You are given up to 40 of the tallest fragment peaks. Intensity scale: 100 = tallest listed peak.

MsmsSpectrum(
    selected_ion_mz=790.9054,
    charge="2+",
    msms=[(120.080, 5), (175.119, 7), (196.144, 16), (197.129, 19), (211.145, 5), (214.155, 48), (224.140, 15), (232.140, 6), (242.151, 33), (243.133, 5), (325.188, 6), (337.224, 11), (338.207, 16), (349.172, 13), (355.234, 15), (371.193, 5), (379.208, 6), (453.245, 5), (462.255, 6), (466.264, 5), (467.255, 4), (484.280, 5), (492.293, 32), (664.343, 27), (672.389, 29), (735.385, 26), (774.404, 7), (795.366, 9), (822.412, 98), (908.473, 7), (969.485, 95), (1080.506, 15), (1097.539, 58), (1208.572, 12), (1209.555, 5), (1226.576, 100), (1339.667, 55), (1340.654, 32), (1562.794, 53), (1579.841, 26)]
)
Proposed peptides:
  QLIEQFSAGDLFGR - 0.99
Monoisotopic mass: 1579.7995 Da
Precursor error: -2.0 ppm
Stretches of unproven order: Q1-L2, G9-D10
Peak assignments:
* 1226.58 = y11+
* 822.41 = y8+
* 969.49 = y9+
* 1097.54 = y10+
* 1339.67 = y12+
* 214.16 = a2+
* 242.15 = b2+
* 492.29 = y4+
* 664.34 = y6+
* 735.39 = y7+
* 338.21 = b3-NH3+
* 1080.51 = y10-NH3+
* 355.23 = b3+
* 224.14 = b2-H2O+
* 1208.57 = y11-H2O+
* 337.22 = b3-H2O+
* 175.12 = y1+
* 232.14 = y2+
* 379.21 = y3+
* 484.28 = b4+
* 371.19 = int IEQ
* 120.08 = imm(F)
* 466.26 = b4-H2O+
* 1209.56 = y11-NH3+
* 243.13 = int IE
* 467.26 = b4-NH3+

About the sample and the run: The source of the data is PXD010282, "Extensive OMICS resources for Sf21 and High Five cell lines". The study's record names Spodoptera frugiperda and Trichoplusia ni. Experimental condition: strain: High Five; material: cells; extract: tryptic peptides, high pH reversed-phase prefractionated; method: MaxQuant Andromeda peak list, HCD FTMS. Digested with trypsin. Where isotope peaks gave a fragment's charge, it was converted to its singly charged m/z.